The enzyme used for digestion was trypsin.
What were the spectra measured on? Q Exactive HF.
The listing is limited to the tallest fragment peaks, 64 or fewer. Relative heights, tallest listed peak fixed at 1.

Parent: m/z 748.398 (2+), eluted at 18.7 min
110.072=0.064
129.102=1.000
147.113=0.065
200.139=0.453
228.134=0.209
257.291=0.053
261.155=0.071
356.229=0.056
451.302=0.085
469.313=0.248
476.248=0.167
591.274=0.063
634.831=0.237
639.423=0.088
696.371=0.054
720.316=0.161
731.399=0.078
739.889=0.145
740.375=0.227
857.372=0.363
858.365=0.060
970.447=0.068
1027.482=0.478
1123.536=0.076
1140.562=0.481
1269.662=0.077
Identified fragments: [(147.113, "y1 +K"), (261.155, "y2 +N"), (476.248, "y4 +SQ"), (591.274, "y5 +D"), (720.316, "y6 +E"), (857.372, "y7 +H"), (970.447, "y8 +I"), (1027.482, "y9 +G"), (1140.562, "y10 +L"), (634.831, "y11 2+ +K"), (228.134, "b2 +NL"), (356.229, "b3 +K"), (469.313, "b4 +L"), (639.423, "b6 +GI"), (129.102, "y1-H2O"), (1123.536, "y10-NH3"), (451.302, "b4-H2O"), (200.139, "a2"), (739.889, "parent-NH3 2+"), (110.072, "immonium H")]
Peptide: NLKLGIHEDSQNK (confidence 0.99)
Mods: none
Theoretical neutral mass: 1494.7791 Da
Share of listed intensity explained: 89%
Backbone bonds with an ion: 10 of 12
Order not shown by the fragments: N1-L2, S10-Q11